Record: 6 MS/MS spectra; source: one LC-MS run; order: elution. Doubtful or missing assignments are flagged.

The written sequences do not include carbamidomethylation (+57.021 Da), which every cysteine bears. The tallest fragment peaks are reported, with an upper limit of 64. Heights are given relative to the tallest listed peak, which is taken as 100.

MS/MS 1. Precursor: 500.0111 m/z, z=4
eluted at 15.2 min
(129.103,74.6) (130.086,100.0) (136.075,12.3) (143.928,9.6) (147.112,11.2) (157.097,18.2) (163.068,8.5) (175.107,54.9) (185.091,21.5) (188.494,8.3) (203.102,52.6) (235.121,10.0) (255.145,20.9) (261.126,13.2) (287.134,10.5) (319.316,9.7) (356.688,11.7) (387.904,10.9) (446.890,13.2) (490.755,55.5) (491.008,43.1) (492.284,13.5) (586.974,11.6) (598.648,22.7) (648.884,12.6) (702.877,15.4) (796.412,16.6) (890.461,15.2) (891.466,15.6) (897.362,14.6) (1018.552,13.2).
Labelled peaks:
y1 +K: 147.112
y7: 890.461
y8 +K: 1018.552
y14(2+): 796.412
y16(3+) +TT: 598.648
b2 +TT: 203.102
y1-H2O: 129.103
y1-NH3: 130.086
b2-H2O: 185.091
a2: 175.107
TGQ internal: 287.134
y7 iso1: 891.466
Peptide matches: {"TTTTSTTGQVKEETVREK with an M+1 precursor": 0.90}
Species: Dictyostelium discoideum

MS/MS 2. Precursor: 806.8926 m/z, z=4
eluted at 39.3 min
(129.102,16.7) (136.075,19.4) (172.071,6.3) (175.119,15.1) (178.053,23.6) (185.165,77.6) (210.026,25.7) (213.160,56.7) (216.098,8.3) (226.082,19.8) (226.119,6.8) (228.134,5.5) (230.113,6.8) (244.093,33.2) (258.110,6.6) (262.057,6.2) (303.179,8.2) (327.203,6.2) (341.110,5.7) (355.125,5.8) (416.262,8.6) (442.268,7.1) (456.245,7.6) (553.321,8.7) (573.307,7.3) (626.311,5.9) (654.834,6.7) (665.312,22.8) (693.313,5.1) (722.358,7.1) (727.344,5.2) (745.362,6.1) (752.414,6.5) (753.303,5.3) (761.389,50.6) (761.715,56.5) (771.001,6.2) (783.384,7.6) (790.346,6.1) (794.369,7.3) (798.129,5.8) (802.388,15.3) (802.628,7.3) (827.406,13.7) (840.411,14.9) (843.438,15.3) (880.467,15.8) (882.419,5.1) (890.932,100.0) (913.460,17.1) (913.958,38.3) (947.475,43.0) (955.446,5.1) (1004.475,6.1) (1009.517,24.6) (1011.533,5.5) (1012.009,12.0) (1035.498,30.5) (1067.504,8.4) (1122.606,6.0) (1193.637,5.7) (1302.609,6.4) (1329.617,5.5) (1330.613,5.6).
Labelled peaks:
y1 +R: 175.119
y2 +Q: 303.179
y3 +L: 416.262
y4 +H: 553.321
y6 +AQ: 752.414
y7 +Q: 880.467
y8 +E: 1009.517
y9 +I: 1122.606
y10 +A: 1193.637
y11(2+) +D: 654.834
y13(2+) +EQ: 783.384
y14(2+) +N: 840.411
y15(2+) +T: 890.932
y16(2+) +I: 947.475
y17(2+) +E: 1012.009
b2 +IV: 213.160
b4 +TQ: 442.268
b5 +M: 573.307
b8 +GNV: 843.438
b12: 1329.617
y15-NH3(2+): 882.419
b7-NH3: 727.344
b9-NH3: 955.446
a2: 185.165
GN internal: 172.071
TN internal: 216.098
EN-H2O internal: 226.082
TQ internal: 230.113
EN internal: 244.093
EQ internal: 258.110
b12 iso1: 1330.613
Peptide matches: {"IVTQMGNVENNEITNEQDAIEQAQHLQR with an M+2 precursor": 0.99}
Species: Dictyostelium discoideum

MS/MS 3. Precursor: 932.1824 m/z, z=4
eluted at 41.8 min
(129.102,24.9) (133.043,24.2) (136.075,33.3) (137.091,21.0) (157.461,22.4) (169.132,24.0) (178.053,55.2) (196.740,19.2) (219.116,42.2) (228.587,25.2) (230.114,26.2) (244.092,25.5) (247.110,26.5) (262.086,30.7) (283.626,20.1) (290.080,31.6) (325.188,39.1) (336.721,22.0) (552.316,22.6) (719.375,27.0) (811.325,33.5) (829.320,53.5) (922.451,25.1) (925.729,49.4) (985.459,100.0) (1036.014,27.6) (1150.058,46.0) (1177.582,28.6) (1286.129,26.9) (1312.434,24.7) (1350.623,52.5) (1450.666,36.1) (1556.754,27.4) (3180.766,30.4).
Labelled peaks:
y7: 719.375
y11: 1177.582
y14 +TGD: 1450.666
y19(2+): 985.459
y25(2+): 1286.129
b2 +CE: 290.080
b6: 829.320
a1: 133.043
a2: 262.086
GAD internal: 244.092
QPV internal: 325.188
imm. Y: 136.075
Peptide matches: {"CEFYTQPVQSSVTQVGADIYTGDNCALNTGSGKR with an M+2 precursor": 0.60}

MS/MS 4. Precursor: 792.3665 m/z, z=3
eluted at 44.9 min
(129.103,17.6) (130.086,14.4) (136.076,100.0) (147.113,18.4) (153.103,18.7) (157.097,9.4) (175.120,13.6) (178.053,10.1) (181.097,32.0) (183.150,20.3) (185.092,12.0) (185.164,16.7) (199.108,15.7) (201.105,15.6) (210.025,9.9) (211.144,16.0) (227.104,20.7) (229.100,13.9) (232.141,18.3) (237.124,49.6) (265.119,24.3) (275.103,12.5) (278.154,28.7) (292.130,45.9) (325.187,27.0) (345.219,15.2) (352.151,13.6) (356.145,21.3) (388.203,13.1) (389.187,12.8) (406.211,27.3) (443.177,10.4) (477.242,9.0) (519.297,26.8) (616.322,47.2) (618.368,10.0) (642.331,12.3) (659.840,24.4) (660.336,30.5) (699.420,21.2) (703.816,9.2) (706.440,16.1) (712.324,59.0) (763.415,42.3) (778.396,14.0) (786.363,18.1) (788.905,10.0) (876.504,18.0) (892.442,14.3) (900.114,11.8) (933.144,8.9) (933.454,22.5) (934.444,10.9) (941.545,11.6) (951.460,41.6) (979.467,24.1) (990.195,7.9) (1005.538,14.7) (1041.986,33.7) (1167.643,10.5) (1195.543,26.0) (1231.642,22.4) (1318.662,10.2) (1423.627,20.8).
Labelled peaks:
y1 +K: 147.113
y2 +M: 278.154
y3 +Q: 406.211
y4 +L: 519.297
y5 +V: 618.368
y6 +C: 778.396
y7 +N: 892.442
y8 +S: 979.467
y10 +SE: 1195.543
y12 +PM: 1423.627
y12(2+): 712.324
y18(2+): 1041.986
b2 +YQ: 292.130
b3 +P: 389.187
b8: 951.460
y1-H2O: 129.103
y1-NH3: 130.086
y3-H2O: 388.203
y12-NH3(2+): 703.816
b2-NH3: 275.103
b8-H2O: 933.454
b8-NH3: 934.444
parent-NH3(3+): 786.363
PL-CO internal: 183.150
PM-CO internal: 201.105
PL internal: 211.144
PM internal: 229.100
PLN internal: 325.187
PLNSTF internal: 660.336
imm. Y: 136.076
Peptide matches: {"YQPLNSTFPMSESNCVLQMK with an M+1 precursor": 0.99}
Species: Dictyostelium discoideum

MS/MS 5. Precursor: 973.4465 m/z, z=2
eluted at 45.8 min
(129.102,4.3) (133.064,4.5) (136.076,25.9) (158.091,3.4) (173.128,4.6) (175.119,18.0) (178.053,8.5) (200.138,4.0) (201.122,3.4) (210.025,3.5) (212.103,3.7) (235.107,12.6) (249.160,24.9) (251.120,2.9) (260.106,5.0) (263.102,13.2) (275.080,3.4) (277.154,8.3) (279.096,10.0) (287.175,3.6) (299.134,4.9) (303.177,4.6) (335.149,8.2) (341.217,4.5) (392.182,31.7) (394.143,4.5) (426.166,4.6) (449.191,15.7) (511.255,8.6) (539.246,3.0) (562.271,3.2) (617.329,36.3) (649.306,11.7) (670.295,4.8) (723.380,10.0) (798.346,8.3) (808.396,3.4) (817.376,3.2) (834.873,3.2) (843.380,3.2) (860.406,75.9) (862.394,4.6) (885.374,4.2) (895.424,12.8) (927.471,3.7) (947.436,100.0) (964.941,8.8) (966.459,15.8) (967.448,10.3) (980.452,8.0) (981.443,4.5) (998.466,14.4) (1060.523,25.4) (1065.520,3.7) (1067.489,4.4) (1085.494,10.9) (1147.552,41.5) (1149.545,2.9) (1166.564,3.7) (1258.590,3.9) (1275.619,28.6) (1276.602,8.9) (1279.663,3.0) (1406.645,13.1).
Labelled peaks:
y1 +R: 175.119
y2 +C: 335.149
y3 +N: 449.191
y4 +L: 562.271
y5 +S: 649.306
y7 +PN: 860.406
y8 +S: 947.436
y9 +I: 1060.523
y10 +S: 1147.552
y11 +Q: 1275.619
y12 +M: 1406.645
y14(2+) +DF: 834.873
b2 +LY: 277.154
b3 +D: 392.182
b4 +F: 539.246
b5 +M: 670.295
b6 +Q: 798.346
b7 +S: 885.374
b8 +I: 998.466
b9 +S: 1085.494
y1-NH3: 158.091
y7-NH3: 843.380
y11-NH3: 1258.590
b8-H2O: 980.452
b8-NH3: 981.443
b9-H2O: 1067.489
a2: 249.160
a4: 511.255
SI-CO internal: 173.128
SI internal: 201.122
PN internal: 212.103
DF-CO internal: 235.107
MQ internal: 260.106
DF internal: 263.102
NC internal: 275.080
YD internal: 279.096
SPN internal: 299.134
DFM internal: 394.143
YDF internal: 426.166
imm. Y: 136.076
Peptide matches: {"LYDFMQSISPNSLNCR with an M+1 precursor": 0.90}
Species: Dictyostelium discoideum

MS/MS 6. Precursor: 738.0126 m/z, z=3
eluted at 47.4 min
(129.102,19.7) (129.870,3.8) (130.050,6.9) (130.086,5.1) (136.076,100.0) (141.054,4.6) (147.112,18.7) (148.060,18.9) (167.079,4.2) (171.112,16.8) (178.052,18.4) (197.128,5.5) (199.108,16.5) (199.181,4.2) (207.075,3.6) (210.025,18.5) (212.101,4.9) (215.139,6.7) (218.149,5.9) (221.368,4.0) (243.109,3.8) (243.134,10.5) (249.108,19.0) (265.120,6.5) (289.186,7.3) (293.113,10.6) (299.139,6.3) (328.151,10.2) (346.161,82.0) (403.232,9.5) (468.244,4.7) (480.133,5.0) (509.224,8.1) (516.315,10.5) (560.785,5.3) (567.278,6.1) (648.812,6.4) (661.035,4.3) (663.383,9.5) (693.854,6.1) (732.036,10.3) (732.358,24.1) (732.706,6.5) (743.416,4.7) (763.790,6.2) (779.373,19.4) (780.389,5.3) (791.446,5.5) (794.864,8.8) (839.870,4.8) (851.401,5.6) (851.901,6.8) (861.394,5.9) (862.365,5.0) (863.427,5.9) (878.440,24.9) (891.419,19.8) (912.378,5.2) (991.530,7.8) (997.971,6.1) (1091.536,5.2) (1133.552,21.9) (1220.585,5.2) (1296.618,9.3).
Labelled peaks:
y1 +E: 148.060
y2 +T: 249.108
y3 +P: 346.161
y4 +Y: 509.224
b7: 891.419
b9 +IE: 1133.552
b9(2+): 567.278
b10 +Y: 1296.618
b10(2+): 648.812
b12(2+) +YE: 794.864
b13(2+) +I: 851.401
y1-H2O: 130.050
y3-H2O: 328.151
a7: 863.427
PT-CO internal: 171.112
PT internal: 199.108
EL-CO internal: 215.139
EL internal: 243.134
EY-CO internal: 265.120
EY internal: 293.113
imm. Y: 136.076
b13(2+) iso1: 851.901
Peptide matches: {"EELREYAIEYYEIYPTE with an M+2 precursor": 0.99}
Species: Dictyostelium discoideum

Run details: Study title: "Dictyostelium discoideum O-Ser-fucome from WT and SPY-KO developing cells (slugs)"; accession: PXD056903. Sample origin: Dictyostelium discoideum. Recorded for this sample: strain: AX3; genotype: wild type; treatment: immunoprecipitation with anti-O-Ser-fucose antibody; extract: anti-FOS immunoprecipitate. Digest: trypsin. How were the spectra acquired? On Q Exactive Plus, using HCD.